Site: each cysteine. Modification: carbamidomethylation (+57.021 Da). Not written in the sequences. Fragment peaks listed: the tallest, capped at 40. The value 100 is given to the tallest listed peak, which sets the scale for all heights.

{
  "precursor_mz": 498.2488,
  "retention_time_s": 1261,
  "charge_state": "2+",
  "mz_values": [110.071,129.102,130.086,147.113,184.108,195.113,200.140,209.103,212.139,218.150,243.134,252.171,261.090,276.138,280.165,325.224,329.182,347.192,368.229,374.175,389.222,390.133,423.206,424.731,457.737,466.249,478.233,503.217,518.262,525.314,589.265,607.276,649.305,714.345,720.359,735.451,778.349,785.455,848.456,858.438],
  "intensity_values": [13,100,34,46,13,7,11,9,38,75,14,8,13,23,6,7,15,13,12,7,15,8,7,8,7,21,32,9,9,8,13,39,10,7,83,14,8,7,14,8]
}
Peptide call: M[Oxidation]KLEMEAK
Reliability: secure
Explained intensity: 85%
Cleavages seen: 7 of 7
Source protein: Unconventional myosin-VI (MYO6, Q9UM54)
Observed mass: 994.483 Da
Residues whose order the peaks leave open: none
Peaks accounted for:
m/z 147.113: y1
m/z 218.150: y2
m/z 347.192: y3
m/z 478.233: y4
m/z 607.276: y5
m/z 720.359: y6
m/z 848.456: y7
m/z 424.731: y7++
m/z 276.138: b2
m/z 389.222: b3
m/z 518.262: b4
m/z 649.305: b5
m/z 778.349: b6
m/z 129.102: y1-H2O
m/z 130.086: y1-NH3
m/z 200.140: y2-H2O
m/z 329.182: y3-H2O
m/z 589.265: y5-H2O
m/z 212.139: b2-CH4SO
m/z 325.224: b3-CH4SO
m/z 714.345: b6-CH4SO
m/z 466.249: precursor-CH4SO++
m/z 243.134: internal LE
m/z 261.090: internal EM
m/z 374.175: internal LEM
m/z 390.133: internal EME
m/z 503.217: internal LEME

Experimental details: Source organism: Homo sapiens. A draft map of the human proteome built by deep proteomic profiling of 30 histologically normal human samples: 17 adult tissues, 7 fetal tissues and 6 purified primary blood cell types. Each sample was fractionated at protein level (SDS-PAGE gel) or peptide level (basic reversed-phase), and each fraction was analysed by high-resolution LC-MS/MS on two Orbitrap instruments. Conditions of this sample: clinical group: histologically normal; time: adult; material: testis; extract: basic reversed-phase peptide fractionation; method: basic reversed-phase fractionation, LTQ Orbitrap Elite; fraction: 02. Proteins were proteolysed with trypsin. Peptides were fragmented with HCD.